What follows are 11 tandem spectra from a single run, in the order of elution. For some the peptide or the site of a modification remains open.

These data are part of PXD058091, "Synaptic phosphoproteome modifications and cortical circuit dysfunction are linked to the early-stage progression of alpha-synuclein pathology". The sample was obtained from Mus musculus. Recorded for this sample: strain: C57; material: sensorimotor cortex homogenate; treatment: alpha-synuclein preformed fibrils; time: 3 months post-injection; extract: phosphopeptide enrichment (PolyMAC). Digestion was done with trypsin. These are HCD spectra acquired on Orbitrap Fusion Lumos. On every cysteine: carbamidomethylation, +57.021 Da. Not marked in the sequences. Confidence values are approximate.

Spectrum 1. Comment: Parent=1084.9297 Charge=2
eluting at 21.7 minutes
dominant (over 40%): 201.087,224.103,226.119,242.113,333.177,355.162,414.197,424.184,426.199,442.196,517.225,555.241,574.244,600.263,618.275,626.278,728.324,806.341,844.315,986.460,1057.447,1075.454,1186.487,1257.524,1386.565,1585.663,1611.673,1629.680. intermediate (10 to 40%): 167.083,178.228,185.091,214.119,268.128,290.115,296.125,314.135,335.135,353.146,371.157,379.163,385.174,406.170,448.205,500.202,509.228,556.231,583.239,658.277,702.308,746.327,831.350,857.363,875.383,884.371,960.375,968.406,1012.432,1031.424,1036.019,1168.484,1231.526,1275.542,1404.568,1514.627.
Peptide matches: {"GPSEAPQEAEAEEGATS[Phospho]DGEK": 0.95}
Mods: phosphorylation on S17
Measured neutral mass: 2167.845 Da
Peak labels: 214.119 [a3]; 224.103 [b3-H2O]; 242.113 [b3]; 296.125 [internal-PSE-H2O]; 314.135 [internal-PSE]; 333.177 [y3]; 353.146 [b4-H2O]; 355.162 [internal-PQE]; 371.157 [b4]; 385.174 [internal-PSEA]; 414.197 [a5]; 424.184 [b5-H2O]; 426.199 [internal-EAPQ]; 442.196 [b5]; 448.205 [y4]; 517.225 [y5-H3PO4]; 555.241 [internal-PQEAE]; 618.275 [y6-H3PO4]; 626.278 [internal-PQEAEA]; 746.327 [y8-H3PO4]; 844.315 [y8]; 875.383 [y9-H3PO4]; 1075.454 [y11-H3PO4]; 1275.542 [y13-H3PO4]; 1404.568 [y14-H3PO4]; 1629.680 [y16-H3PO4]

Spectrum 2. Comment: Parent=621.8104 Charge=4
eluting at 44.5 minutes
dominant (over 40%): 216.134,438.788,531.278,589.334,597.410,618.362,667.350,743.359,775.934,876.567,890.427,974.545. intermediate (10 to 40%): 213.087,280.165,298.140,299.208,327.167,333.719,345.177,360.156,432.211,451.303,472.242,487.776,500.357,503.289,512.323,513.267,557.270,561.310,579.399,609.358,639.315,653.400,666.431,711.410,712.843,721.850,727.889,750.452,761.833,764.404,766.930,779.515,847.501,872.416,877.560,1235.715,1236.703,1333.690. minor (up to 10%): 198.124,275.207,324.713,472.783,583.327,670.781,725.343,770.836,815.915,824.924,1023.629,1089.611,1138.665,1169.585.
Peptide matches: {"TGIRTDS[Phospho]REDEISPPPPNPVVK": 0.30, "TGIRT[Phospho]DSREDEISPPPPNPVVK": 0.30, "T[Phospho]GIRTDSREDEISPPPPNPVVK": 0.20}
Same sequence; the site is what is uncertain.
Measured neutral mass: 2483.212 Da
Peak labels for the leading candidate: 472.783 [y9 2+]; 557.270 [b10-H3PO4 2+]; 653.400 [y6]; 670.781 [b11 2+]; 721.850 [b13-H3PO4 2+]; 750.452 [y7]; 761.833 [b13-H2O 2+]; 770.836 [b13 2+]; 847.501 [y8]

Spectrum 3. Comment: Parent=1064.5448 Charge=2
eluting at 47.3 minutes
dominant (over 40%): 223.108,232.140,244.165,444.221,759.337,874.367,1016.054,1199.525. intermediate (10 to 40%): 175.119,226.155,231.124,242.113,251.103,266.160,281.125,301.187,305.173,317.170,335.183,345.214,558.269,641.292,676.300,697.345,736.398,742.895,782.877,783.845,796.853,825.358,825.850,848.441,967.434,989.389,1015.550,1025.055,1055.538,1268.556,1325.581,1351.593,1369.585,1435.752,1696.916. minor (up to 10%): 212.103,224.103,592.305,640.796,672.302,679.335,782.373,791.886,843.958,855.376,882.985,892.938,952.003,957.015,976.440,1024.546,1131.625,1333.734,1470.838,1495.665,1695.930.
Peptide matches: {"KHS[Phospho]PQHTTTLSLSTLATPK": 0.90}
Mods: phosphorylation on S3
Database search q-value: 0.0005
Measured neutral mass: 2127.075 Da
Peak labels: 226.155 [y2-H2O]; 244.165 [y2]; 266.160 [b2]; 335.183 [b3-H3PO4]; 345.214 [y3]; 640.796 [b11-H2O 2+]; 641.292 [b11-NH3 2+]; 697.345 [b6-H3PO4]; 882.985 [y17-H3PO4 2+]; 1015.550 [precursor-H3PO4 2+]; 1016.054 [precursor-H3PO4 2+ iso1]; 1055.538 [precursor-H2O 2+]; 1333.734 [y13]; 1470.838 [y14]; 1695.930 [y16]

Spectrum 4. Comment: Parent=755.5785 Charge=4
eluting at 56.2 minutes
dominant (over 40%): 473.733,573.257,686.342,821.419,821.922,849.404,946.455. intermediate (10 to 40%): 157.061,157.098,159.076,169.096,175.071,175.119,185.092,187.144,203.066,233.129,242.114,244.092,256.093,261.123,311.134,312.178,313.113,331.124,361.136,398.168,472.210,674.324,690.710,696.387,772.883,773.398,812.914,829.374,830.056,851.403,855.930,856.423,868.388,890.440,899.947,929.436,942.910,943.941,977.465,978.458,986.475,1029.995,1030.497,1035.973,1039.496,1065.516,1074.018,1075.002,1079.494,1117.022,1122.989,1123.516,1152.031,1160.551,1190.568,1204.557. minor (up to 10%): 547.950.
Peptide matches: {"ASDSGPSSSSSSSSS[Phospho]PPRTPFPYITCHR": 0.90}
Mods: phosphorylation on S15
Measured neutral mass: 3018.285 Da
Peak labels: 157.061 [internal-SS-H2O]; 157.098 [internal-PS-CO]; 159.076 [b2]; 175.071 [internal-SS]; 175.119 [y1]; 185.092 [internal-PS]; 203.066 [internal-SD]; 233.129 [internal-PY-CO]; 242.114 [internal-SGP]; 256.093 [b3-H2O]; 261.123 [internal-PY]; 312.178 [y2]; 361.136 [b4]; 472.210 [y3]; 473.733 [y7 2+]; 547.950 [y13 3+]; 573.257 [y4]; 686.342 [y5]; 696.387 [internal-PPRTPF]; 812.914 [y13-NH3 2+]; 821.419 [y13 2+]; 821.922 [y13 2+ iso1]; 849.404 [y6]; 855.930 [y14-H3PO4 2+]; 929.436 [y7-NH3]; 946.455 [y7]; 986.475 [y17-H3PO4 2+]; 1029.995 [y18-H3PO4 2+]; 1030.497 [y18-H3PO4 2+ iso1]; 1117.022 [y20-H3PO4 2+]; 1160.551 [y21-H3PO4 2+]; 1190.568 [y9]

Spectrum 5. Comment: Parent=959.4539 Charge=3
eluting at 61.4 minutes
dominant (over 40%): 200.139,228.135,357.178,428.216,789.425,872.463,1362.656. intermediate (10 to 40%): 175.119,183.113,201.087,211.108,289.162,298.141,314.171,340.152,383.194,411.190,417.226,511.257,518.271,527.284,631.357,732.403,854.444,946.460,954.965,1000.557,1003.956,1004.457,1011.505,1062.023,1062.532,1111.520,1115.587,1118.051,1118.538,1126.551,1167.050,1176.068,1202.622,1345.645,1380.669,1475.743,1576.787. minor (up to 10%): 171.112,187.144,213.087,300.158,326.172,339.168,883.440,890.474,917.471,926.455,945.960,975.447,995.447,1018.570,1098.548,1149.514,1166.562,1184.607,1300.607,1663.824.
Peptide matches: {"NLEAVETLGSTSTICSDKT[Phospho]GTLTQNR": 0.80, "NLEAVETLGSTSTICS[Phospho]DKTGTLTQNR": 0.15}
Same sequence; the site is what is uncertain.
Measured neutral mass: 2875.340 Da
Peak labels for the leading candidate: 171.112 [internal-AV]; 175.119 [y1]; 200.139 [a2]; 201.087 [internal-EA]; 211.108 [b2-NH3]; 228.135 [b2]; 289.162 [y2]; 300.158 [internal-EAV]; 314.171 [internal-LEA]; 339.168 [b3-H2O]; 340.152 [b3-NH3]; 357.178 [b3]; 411.190 [b4-NH3]; 417.226 [y3]; 428.216 [b4]; 518.271 [y4]; 527.284 [b5]; 631.357 [y5]; 732.403 [y6]; 789.425 [y7]; 872.463 [y8-H3PO4]; 926.455 [y17-H3PO4 2+]; 954.965 [y18-H3PO4 2+]; 975.447 [y17 2+]; 995.447 [y18-NH3 2+]; 1000.557 [y9-H3PO4]; 1003.956 [y18 2+]; 1004.457 [y18 2+ iso1]; 1011.505 [y19-H3PO4 2+]; 1062.023 [y20-H3PO4 2+]; 1062.532 [y20-H3PO4 2+ iso1]; 1098.548 [y9]; 1115.587 [y10-H3PO4]; 1126.551 [y21-H3PO4 2+]; 1167.050 [y21-NH3 2+]; 1176.068 [y22-H3PO4 2+]; 1184.607 [b12-H2O]; 1202.622 [y11-H3PO4]; 1300.607 [y11]; 1362.656 [y12-H3PO4]; 1475.743 [y13-H3PO4]; 1576.787 [y14-H3PO4]; 1663.824 [y15-H3PO4]

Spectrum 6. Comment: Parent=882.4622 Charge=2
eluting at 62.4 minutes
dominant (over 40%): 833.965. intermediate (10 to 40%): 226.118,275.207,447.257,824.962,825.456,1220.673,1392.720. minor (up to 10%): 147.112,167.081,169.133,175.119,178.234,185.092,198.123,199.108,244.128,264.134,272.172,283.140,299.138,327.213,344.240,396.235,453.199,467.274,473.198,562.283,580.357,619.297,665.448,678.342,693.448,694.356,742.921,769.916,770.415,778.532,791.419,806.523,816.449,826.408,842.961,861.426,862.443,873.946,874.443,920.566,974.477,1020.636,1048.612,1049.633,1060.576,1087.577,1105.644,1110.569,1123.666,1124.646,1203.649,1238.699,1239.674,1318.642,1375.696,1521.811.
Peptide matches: {"RGIS[Phospho]ALLLNQGNGDKK": 0.99}
Mods: phosphorylation on S4
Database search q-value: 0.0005
Measured neutral mass: 1762.910 Da
Peak labels: 147.112 [y1]; 275.207 [y2]; 327.213 [b3]; 396.235 [b4-H3PO4]; 447.257 [y4]; 467.274 [b5-H3PO4]; 580.357 [b6-H3PO4]; 678.342 [b6]; 693.448 [b7-H3PO4]; 791.419 [b7]; 806.523 [b8-H3PO4]; 873.946 [precursor-NH3 2+]; 874.443 [precursor-NH3 2+ iso1]; 920.566 [b9-H3PO4]; 1048.612 [b10-H3PO4]; 1105.644 [b11-H3PO4]

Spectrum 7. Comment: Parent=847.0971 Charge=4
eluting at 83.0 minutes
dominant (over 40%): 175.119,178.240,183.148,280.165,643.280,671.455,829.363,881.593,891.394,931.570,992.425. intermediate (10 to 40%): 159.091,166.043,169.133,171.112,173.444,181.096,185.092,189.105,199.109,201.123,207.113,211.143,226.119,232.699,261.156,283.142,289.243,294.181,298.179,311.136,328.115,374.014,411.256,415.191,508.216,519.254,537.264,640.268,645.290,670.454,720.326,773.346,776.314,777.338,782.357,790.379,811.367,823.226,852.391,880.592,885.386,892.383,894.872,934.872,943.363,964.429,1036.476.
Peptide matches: {"HFTEQWYPVT[Phospho]LPTGS[Phospho]GGSGGMGSGGGGGSGGGSGGK": 0.10, "HFTEQWYPVT[Phospho]LPTGSGGS[Phospho]GGMGSGGGGGSGGGSGGK": 0.10, "HFTEQWYPVTLPTGS[Phospho]GGS[Phospho]GGMGSGGGGGSGGGSGGK": 0.05, "HFTEQWYPVT[Phospho]LPT[Phospho]GSGGSGGMGSGGGGGSGGGSGGK": 0.05}
Same sequence; the site is what is uncertain.
Measured neutral mass: 3384.359 Da
Peak labels for the leading candidate: 159.091 [W immonium]; 261.156 [y3]; 415.191 [b6 2+]; 519.254 [y7]; 643.280 [b5]; 645.290 [y9-H2O]; 720.326 [y10]; 777.338 [y11]; 811.367 [b6-H2O]; 829.363 [b6]; 891.394 [y13]; 943.363 [y25-H2O 2+]; 964.429 [a7]; 992.425 [b7]

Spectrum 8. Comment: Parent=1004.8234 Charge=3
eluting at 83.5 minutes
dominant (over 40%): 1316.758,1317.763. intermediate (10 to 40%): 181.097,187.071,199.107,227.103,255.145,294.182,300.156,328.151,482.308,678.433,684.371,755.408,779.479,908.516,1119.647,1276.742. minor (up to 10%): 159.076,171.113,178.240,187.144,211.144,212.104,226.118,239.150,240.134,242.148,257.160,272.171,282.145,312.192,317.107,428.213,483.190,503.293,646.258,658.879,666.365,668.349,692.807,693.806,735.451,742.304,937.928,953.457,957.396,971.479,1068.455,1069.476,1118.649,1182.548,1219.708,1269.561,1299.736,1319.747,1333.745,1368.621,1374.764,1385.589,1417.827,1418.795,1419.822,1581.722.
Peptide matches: {"DAIQKQASEDS[Phospho]NDLTPTLPETPVPLPR": 0.85, "DAIQKQASEDSNDLT[Phospho]PTLPETPVPLPR": 0.10, "DAIQKQAS[Phospho]EDSNDLTPTLPETPVPLPR": 0.05}
Same sequence; the site is what is uncertain.
Mods: phosphorylation on S11
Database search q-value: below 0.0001
Measured neutral mass: 3011.448 Da
Peak labels for the leading candidate: 159.076 [a2]; 171.113 [internal-TP-CO]; 181.097 [internal-TP-H2O]; 187.071 [b2]; 199.107 [internal-TP]; 211.144 [internal-LP]; 227.103 [internal-PE]; 242.148 [internal-IQ]; 255.145 [y2-NH3]; 257.160 [internal-QK]; 272.171 [y2]; 282.145 [b3-H2O]; 294.182 [internal-PVP]; 300.156 [b3]; 312.192 [internal-LTP]; 328.151 [internal-PET]; 428.213 [b4]; 482.308 [y4]; 503.293 [y9 2+]; 658.879 [y12 2+]; 666.365 [b6-H2O]; 678.433 [y6]; 684.371 [b6]; 692.807 [b13-H3PO4 2+]; 755.408 [b7]; 779.479 [y7]; 908.516 [y8]; 953.457 [b9-H2O]; 971.479 [b9]; 1069.476 [b10-NH3]; 1118.649 [y10]; 1219.708 [y11]; 1269.561 [b12-H3PO4]; 1299.736 [y12-NH3]; 1316.758 [y12]; 1317.763 [y12 iso1]; 1417.827 [y13]

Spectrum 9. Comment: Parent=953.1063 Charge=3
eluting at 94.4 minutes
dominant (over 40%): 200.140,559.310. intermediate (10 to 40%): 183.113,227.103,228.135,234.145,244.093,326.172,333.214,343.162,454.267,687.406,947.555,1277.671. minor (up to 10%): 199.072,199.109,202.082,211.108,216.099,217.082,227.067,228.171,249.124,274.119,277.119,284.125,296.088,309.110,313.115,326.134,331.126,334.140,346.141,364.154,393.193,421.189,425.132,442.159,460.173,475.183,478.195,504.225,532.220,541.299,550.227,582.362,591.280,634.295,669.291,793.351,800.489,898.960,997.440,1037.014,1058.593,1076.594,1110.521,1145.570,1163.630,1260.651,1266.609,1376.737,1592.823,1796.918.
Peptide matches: {"NIDQSEFEGFS[Phospho]FVNSEFLKPEVKS": 0.95}
Mods: phosphorylation on S11
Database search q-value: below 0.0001
Measured neutral mass: 2856.297 Da
Peak labels: 199.072 [internal-SE-H2O]; 199.109 [internal-PE-CO]; 200.140 [a2]; 202.082 [internal-NS]; 211.108 [b2-NH3]; 216.099 [internal-QS]; 217.082 [internal-SE]; 227.103 [internal-PE]; 228.135 [b2]; 228.171 [internal-VK]; 234.145 [y2]; 244.093 [internal-DQ]; 249.124 [internal-EF-CO]; 277.119 [internal-EF]; 313.115 [internal-DQS-H2O]; 326.134 [b3-NH3]; 326.172 [internal-PEV]; 331.126 [internal-DQS]; 333.214 [y3]; 334.140 [internal-FEG]; 343.162 [b3]; 346.141 [internal-SEF-H2O]; 364.154 [internal-SEF]; 454.267 [internal-KPEV]; 478.195 [internal-NSEF]; 541.299 [y5-H2O]; 559.310 [y5]; 669.291 [b6-H2O]; 687.406 [y6]; 800.489 [y7]; 898.960 [y16-H3PO4 2+]; 947.555 [y8]; 1037.014 [y18-H3PO4 2+]; 1058.593 [y9-H2O]; 1076.594 [y9]; 1163.630 [y10]; 1260.651 [y11-NH3]; 1266.609 [y22-H3PO4 2+]; 1277.671 [y11]; 1376.737 [y12]; 1592.823 [y14-H3PO4]; 1796.918 [y16-H3PO4]

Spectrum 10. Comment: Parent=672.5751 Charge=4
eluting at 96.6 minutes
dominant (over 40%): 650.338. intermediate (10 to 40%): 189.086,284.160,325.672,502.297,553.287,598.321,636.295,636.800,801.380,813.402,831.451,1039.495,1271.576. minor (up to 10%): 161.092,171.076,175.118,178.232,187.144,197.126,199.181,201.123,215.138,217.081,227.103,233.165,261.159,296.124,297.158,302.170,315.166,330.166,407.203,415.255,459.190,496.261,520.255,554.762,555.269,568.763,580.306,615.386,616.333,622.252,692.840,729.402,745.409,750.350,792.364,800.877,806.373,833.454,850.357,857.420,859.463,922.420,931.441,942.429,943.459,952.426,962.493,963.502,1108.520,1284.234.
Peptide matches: {"STLINSLFLTDLYS[Phospho]PEYPGPSHR": 0.99}
Mods: phosphorylation on S14
Measured neutral mass: 2686.271 Da
Peak labels: 161.092 [a2]; 171.076 [b2-H2O]; 175.118 [y1]; 187.144 [internal-TL-CO]; 189.086 [b2]; 197.126 [internal-TL-H2O]; 201.123 [internal-SL]; 215.138 [internal-TL]; 217.081 [internal-TD]; 227.103 [internal-PE]; 233.165 [internal-LF-CO]; 261.159 [internal-LF]; 284.160 [b3-H2O]; 297.158 [internal-INS-H2O]; 302.170 [b3]; 315.166 [internal-INS]; 325.672 [y6 2+]; 330.166 [internal-LTD]; 407.203 [y7 2+]; 415.255 [b4]; 496.261 [y4]; 520.255 [y9 2+]; 553.287 [y5]; 554.762 [y10-H3PO4 2+]; 598.321 [b6-H2O]; 616.333 [b6]; 636.295 [y11-H3PO4 2+]; 636.800 [y11-H3PO4 2+ iso1]; 650.338 [y6]; 692.840 [y12-H3PO4 2+]; 729.402 [b7]; 750.350 [y13-H3PO4 2+]; 800.877 [y14-H3PO4 2+]; 801.380 [y14-H3PO4 2+ iso1]; 813.402 [y7]; 857.420 [y15-H3PO4 2+]; 859.463 [b8-NH3]; 942.429 [y8]; 1039.495 [y9]; 1108.520 [y10-H3PO4]; 1271.576 [y11-H3PO4]
Looks chimeric with: FTLSCTETLMSELGNIAK/3 at m/z 672.33, with 502.297 [y5]; 615.386 [y6]; 831.451 [y8]; 962.493 [y9]

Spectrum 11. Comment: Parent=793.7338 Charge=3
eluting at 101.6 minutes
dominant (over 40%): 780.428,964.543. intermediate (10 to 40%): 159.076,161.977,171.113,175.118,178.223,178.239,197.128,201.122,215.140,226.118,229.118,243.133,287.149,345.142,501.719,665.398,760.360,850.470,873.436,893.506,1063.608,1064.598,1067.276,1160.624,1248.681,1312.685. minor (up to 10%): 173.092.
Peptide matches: {"QWPS[Phospho]PGALDVNAVALDTLLYR": 0.90}
Mods: phosphorylation on S4
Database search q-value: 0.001
Measured neutral mass: 2378.180 Da
Peak labels: 171.113 [internal-AV]; 175.118 [y1]; 197.128 [internal-TL-H2O]; 201.122 [internal-LD-CO]; 215.140 [internal-TL]; 226.118 [internal-PGA]; 229.118 [internal-LD]; 287.149 [a2]; 665.398 [y5]; 780.428 [y6]; 893.506 [y7]; 964.543 [y8]; 1063.608 [y9]; 1248.681 [y11]